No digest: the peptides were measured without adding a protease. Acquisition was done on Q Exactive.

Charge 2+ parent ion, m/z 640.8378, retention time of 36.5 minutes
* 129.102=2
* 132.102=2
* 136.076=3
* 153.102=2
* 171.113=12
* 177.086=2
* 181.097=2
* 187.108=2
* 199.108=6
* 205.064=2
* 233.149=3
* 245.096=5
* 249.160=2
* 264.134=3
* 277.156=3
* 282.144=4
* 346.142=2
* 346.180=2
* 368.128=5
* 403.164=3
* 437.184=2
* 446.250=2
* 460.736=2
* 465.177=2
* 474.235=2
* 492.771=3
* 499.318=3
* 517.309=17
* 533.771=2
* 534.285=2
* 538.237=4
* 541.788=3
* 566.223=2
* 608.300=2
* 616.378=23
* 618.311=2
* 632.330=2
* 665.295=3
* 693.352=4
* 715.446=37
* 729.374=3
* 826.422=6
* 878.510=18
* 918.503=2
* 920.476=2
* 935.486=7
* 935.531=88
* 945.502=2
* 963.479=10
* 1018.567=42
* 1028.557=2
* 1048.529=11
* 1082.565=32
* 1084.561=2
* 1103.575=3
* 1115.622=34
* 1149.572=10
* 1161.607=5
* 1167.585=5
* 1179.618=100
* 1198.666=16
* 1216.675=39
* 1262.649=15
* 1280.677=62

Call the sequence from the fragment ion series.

For the precursor at m/z 640.8378 in charge state 2+, the neutral mass is 1279.661 Da.

y ladder (C-terminus first), start = water + proton (19.018):
y1 132.102: +113.084 = L/I
y2 233.149: +101.047 = T
y4 517.309: +284.160 = a mass that would fit Q + R
y5 616.378: +99.069 = V
y6 715.446: +99.068 = V
y7 878.510: +163.064 = Y
y8 935.531: +57.021 = G
y9 1082.565: +147.034 = M(+15.99)
y10 1179.618: +97.053 = P
From the final y ion to the whole peptide (MH+): 101.05 = T

We read the b series from the N-terminus, starting from a proton (1.007):
b2 199.108: +198.101 = a mass that would fit P + T
b3 346.142: +147.034 = M(+15.99)
b4 403.164: +57.022 = G
b5 566.223: +163.059 = Y
b6 665.295: +99.072 = V
b(n) 1048.529: +383.234 = an unresolved gap
b(n) 1149.572: +101.043 = T
Delta (MH+ - H2O - last b): 113.09 = L/I

So far the sequence reads TPM[+15.9949]GYVV{284.160}TL, with masses in place of the unread parts. L stands for leucine or isoleucine, which have the same mass.

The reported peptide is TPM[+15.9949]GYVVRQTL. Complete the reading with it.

- RQ: calculated 284.160, observed 284.160
Whole peptide: calculated 1279.659 Da, measured 1279.661.

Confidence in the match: 99%
Annotated peaks: {"y1": 132.102, "imm(Y)": 136.076, "a2": 171.113, "b2-H2O": 181.097, "b2": 199.108, "int M[+15.9949]G": 205.064, "y2": 233.149, "int PM[+15.9949]": 245.096, "b3-CH4SO": 282.144, "b3": 346.142, "int M[+15.9949]GY": 368.128, "b4": 403.164, "b8++": 460.736, "int PM[+15.9949]GY": 465.177, "y4": 517.309, "a5": 538.237, "y9++": 541.788, "b5": 566.223, "y5": 616.378, "b6": 665.295, "y6": 715.446, "y7": 878.510, "y8-NH3": 918.503, "y8": 935.531, "y9-CH4SO": 1018.567, "b9": 1048.529, "y9": 1082.565, "y10-CH4SO": 1115.622, "b10": 1149.572, "y10-H2O": 1161.607, "y10": 1179.618}